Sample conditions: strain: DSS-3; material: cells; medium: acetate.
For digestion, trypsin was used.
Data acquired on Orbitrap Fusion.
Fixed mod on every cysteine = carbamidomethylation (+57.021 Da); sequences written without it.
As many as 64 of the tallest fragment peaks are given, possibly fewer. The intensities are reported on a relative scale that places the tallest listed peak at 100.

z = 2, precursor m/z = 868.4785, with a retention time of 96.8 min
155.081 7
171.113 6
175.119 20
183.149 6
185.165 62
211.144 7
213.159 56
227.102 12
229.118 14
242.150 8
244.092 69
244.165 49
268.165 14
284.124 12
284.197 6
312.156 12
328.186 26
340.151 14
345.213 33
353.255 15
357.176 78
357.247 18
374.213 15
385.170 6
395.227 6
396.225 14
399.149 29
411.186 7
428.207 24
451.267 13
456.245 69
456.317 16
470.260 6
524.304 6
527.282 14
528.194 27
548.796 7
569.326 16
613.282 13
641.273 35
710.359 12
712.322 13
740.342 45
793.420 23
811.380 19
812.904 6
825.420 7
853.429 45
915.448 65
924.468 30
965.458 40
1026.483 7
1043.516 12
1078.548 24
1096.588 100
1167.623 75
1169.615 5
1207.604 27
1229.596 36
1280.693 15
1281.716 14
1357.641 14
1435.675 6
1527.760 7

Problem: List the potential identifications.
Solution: VIDQIAPEGDEIVLPK
Reliability: 0.99

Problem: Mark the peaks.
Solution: {"244.165": "y_2", "357.247": "y_3", "456.317": "y_4", "1096.588": "y_10", "548.796": "y_10²⁺", "1167.623": "y_11", "213.159": "b_2", "328.186": "b_3", "456.245": "b_4", "569.326": "b_5", "185.165": "a_2", "284.124": "int PEG", "357.176": "int IDQ", "399.149": "int PEGD", "470.260": "int IDQI", "528.194": "int PEGDE", "641.273": "int PEGDEI"}

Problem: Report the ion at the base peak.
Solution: It is y_10 at m/z 1096.588: the last 10 residues (PEGDEIVLPK), charge 1+.